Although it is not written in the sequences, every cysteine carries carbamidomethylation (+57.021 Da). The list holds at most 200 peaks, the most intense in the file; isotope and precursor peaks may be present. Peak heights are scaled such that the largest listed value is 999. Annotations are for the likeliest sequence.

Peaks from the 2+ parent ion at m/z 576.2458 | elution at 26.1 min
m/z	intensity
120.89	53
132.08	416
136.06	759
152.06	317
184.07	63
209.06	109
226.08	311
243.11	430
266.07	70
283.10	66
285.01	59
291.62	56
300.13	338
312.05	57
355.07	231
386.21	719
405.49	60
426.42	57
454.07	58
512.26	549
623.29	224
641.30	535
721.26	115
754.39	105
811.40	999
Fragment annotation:
811.40 y9-H3PO4
386.21 y4
512.26 y6-H3PO4
641.30 y7-H3PO4
243.11 b2
300.13 b3
226.08 b2-NH3
721.26 y7-H2O
754.39 y8-H3PO4
283.10 b3-NH3
Peptide candidates: {"NQGIEGS(ph)PGGR": 0.99}
Modified residues: phosphorylation on S7; Monoisotopic mass: 1150.4768 Da; Error: +0.2 ppm; Backbone bonds with an ion: 3 of 10; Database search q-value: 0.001; From protein: Coiled-coil domain-containing protein 9B (CCDC9B, Q6ZUT6); Protein positions: 187-197; Protein's organism: Homo sapiens; Observed mass: 1150.477 Da

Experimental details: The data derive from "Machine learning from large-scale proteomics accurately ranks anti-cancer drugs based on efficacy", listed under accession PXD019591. Biological source: Homo sapiens. Sample details: material: cancer cell line. Proteins were digested with trypsin. Data were collected on Q Exactive Plus.